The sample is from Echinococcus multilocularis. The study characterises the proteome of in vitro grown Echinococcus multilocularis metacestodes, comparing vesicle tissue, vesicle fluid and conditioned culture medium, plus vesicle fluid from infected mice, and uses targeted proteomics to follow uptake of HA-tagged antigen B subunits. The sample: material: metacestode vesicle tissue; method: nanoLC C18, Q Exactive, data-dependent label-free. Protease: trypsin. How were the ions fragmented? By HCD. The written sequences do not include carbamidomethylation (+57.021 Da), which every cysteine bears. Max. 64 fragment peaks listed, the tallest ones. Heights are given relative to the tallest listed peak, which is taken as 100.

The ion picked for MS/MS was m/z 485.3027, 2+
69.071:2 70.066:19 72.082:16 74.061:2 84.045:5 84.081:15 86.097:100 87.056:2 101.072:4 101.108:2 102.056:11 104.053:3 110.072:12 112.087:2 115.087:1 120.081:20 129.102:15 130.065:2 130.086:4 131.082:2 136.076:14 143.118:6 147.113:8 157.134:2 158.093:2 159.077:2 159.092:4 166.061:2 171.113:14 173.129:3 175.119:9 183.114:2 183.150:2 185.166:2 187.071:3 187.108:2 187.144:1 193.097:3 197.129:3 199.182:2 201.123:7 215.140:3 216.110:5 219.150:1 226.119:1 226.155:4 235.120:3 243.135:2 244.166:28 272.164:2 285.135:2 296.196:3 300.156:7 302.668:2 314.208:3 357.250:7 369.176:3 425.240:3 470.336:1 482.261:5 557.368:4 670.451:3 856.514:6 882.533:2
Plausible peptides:
- LGELSILPK (secure, 99%)
PTMs: none
Formula: C45H80N10O13
Precursor error: +0.2 ppm
Intensity explained: 68%
Backbone bonds with an ion: 8 of 8
From protein: Lysine--tRNA ligase (A0A068Y2T6)
Residues: 168-176
Peak identities: 86.10 [L/I immonium] | 244.17 [y2] | 70.07 [P immonium] | 129.10 [y1-H2O] | 84.08 [K-NH3 immonium] | 171.11 [b2] | 102.06 [E immonium] | 147.11 [y1] | 300.16 [b3] | 357.25 [y3] | 201.12 [int LS] | 856.51 [y8] | 143.12 [a2] | 84.05 [E-H2O immonium] | 482.26 [b5-H2O] | 226.16 [y2-H2O] | 130.09 [y1-NH3] | 557.37 [y5] | 296.20 [int LSI-H2O] | 173.13 [int LS-CO] | 187.07 [int GE] | 670.45 [y6] | 314.21 [int LSI] | 215.14 [int EL-CO] | 183.11 [int LS-H2O] | 272.16 [a3] | 101.11 [K immonium] | 159.08 [int GE-CO] | 243.14 [int EL] | 470.34 [y4]